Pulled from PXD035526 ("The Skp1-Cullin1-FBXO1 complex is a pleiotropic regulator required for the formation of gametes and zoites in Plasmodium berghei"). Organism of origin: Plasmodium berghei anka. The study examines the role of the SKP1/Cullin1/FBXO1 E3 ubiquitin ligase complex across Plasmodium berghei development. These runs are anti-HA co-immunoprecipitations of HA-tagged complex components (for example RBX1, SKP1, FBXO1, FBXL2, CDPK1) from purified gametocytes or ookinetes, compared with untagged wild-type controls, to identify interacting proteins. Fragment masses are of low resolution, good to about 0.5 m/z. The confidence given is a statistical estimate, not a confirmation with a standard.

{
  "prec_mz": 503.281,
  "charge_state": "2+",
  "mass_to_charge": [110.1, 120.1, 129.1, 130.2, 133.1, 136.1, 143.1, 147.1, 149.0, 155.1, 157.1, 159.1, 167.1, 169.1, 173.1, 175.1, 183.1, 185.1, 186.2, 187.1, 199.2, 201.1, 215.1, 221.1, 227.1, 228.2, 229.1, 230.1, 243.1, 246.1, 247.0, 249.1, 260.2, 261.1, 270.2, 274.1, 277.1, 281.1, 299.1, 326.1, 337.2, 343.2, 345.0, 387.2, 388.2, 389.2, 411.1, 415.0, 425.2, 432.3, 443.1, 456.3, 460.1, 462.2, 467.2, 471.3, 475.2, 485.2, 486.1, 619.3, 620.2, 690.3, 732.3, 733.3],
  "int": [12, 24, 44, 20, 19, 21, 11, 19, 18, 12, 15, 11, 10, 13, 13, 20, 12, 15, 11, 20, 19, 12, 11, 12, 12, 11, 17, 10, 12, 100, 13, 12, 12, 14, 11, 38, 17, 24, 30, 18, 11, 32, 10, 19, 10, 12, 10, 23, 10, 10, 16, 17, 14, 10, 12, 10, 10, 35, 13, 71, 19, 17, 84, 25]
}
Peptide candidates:
- C(cam)LIYIPAR, 0.99
Mods: carbamidomethylation on C1
Chemical formula: C46H76N12O11S
Intensity explained: 41%
Neutral mass: 1004.547 Da
Fragment ions:
175.1  y1
343.2  y3
456.3  y4
619.3  y5
732.3  y6
274.1  b2
387.2  b3
157.1  y1-H2O
326.1  y3-NH3
133.1  a1
229.1  y2-NH3 or y4++
246.1  y2 or a2
136.1  Y immonium
620.2  y5 iso1
733.3  y6 iso1